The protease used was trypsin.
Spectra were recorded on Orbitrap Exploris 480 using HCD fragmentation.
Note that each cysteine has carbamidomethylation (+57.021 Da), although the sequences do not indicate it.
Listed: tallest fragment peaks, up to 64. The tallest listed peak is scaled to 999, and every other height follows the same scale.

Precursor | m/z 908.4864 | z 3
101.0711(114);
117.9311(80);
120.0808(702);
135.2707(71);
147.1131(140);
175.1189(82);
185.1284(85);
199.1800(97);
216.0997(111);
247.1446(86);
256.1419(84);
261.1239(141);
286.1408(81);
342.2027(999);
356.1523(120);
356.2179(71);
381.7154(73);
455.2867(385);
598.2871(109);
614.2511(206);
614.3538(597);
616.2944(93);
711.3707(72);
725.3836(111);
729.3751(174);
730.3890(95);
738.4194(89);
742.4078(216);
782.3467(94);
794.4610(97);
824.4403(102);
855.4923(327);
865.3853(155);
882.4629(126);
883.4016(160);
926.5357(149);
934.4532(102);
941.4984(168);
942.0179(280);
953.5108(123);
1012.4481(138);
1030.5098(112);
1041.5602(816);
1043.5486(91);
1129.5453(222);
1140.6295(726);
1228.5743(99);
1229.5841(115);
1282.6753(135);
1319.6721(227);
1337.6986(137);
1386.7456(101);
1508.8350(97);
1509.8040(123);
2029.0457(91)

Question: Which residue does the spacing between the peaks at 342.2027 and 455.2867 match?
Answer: A difference of 113.0840 is observed; it matches leucine or isoleucine (L/I), residue mass 113.0841.

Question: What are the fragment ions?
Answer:
mz,ion
147.11,y1
614.35,y6
742.41,y7
855.49,y8
926.54,y9
1041.56,y10
1140.63,y11
342.20,b3
455.29,b4
738.42,b6
953.51,b8
725.38,y7-NH3
1319.67,b12-H2O
185.13,int AL
216.10,int SQ
247.14,int FV
286.14,int VN(deam)A
101.07,imm. Q
120.08,imm. F

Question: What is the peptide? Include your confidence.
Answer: IDIIPWSQDPATFVVN(deam)ALQPAEVAK (prob. 99%)

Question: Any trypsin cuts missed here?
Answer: Missed sites: 0.

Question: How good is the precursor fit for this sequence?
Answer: Error +5.7 ppm vs. calculated m/z 908.4812.